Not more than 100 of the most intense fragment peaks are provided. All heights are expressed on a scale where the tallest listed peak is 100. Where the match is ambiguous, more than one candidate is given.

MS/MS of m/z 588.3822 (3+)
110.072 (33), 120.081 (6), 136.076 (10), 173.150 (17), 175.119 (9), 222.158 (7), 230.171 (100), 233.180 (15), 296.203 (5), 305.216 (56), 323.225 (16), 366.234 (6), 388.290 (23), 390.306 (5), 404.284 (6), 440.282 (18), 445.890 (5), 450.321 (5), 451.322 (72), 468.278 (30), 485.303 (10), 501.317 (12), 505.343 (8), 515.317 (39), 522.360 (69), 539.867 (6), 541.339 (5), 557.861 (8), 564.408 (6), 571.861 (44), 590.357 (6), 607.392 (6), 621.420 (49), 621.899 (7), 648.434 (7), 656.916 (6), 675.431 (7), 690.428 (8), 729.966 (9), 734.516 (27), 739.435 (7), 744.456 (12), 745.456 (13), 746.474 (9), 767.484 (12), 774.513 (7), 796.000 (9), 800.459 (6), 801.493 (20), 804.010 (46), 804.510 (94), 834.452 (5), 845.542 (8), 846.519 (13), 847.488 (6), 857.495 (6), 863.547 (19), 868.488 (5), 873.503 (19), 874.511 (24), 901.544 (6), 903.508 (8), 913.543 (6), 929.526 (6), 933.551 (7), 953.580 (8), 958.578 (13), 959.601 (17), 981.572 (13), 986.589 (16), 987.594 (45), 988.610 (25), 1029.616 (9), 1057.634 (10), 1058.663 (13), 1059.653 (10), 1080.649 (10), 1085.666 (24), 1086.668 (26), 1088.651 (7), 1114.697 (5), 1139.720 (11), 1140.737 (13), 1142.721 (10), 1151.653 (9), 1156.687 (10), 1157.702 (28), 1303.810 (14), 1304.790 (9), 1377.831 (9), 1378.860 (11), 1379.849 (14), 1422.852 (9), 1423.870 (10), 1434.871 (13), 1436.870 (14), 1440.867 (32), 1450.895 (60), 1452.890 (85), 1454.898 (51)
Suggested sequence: (tmtpro)-YK(tmtpro)ELVAK(tmtpro), probability 0.99
Elemental formula: C64[13C]21H142N12[15N]6O20 | Calculated mass: 1762.1174 Da | Error: +4.2 ppm | Bond coverage: 6 of 6 | Taxon: Mus musculus | Neutral mass: 1762.125 Da
Peak assignments: 136.08 [Imm-Y] | 305.22 [cleaved tag] | 440.28 [a1+] | 451.32 [y1+] | 468.28 [b1+] | 515.32 [b3++] | 522.36 [y2+] | 571.86 [b4++] | 621.42 [y3+] | 648.43 [y6++] | 656.92 [b6++] | 734.52 [y4+] | 774.51 [int K(tmtpro)ELV] | 845.54 [y5-H2O+] | 846.52 [y5-NH3+] | 863.55 [y5+] | 1029.62 [b3+] | 1142.72 [b4+]

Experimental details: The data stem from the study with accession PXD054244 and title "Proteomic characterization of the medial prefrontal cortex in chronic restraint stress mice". Taxonomy: Mus musculus. Digestion of the proteins employed trypsin. The mass spectrometer was Orbitrap Fusion Lumos.